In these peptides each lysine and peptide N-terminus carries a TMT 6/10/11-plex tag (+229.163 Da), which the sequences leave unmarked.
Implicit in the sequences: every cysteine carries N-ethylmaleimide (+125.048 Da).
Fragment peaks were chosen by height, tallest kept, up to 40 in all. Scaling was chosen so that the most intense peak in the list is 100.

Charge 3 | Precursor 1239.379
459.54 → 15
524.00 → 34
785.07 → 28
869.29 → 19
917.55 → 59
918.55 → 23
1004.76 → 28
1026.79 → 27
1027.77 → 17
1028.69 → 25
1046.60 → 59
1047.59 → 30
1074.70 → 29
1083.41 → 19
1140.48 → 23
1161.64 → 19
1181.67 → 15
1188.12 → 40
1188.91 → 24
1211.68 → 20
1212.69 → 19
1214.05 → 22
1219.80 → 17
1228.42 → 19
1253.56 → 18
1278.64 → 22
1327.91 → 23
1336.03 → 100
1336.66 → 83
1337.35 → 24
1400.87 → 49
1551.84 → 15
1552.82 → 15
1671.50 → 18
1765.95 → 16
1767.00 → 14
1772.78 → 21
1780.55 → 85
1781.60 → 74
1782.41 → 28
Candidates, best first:
1. VTRPNTSPEKPVSVTINFEDEPSKK [0.90]
Theoretical neutral mass: 3715.0968 Da
Explained intensity: 49%
Organism: Mus musculus
Measured neutral mass: 3715.115 Da
Order not fixed by the main ion series: V1-E9, P11-V14, P22-K25
Labelled peaks: {"459.54": "y4²⁺", "524.00": "y5²⁺", "785.07": "b10²⁺", "917.55": "y4", "918.55": "y4 iso1", "1026.79": "b15²⁺", "1028.69": "y5-H2O", "1046.60": "y5", "1047.59": "y5 iso1", "1083.41": "b16²⁺", "1140.48": "b17²⁺", "1161.64": "y6", "1211.68": "b9", "1214.05": "b18²⁺", "1253.56": "y16²⁺", "1278.64": "b19²⁺", "1336.03": "b20²⁺", "1551.84": "y9", "1552.82": "y9 iso1", "1765.95": "y11", "1767.00": "y11 iso1"}

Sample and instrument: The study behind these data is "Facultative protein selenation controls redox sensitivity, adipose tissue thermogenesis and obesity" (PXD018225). The sample originates from Mus musculus. The protease here was trypsin. Measured on LTQ Orbitrap Velos (CID). Fragment m/z values are accurate only to about 0.5.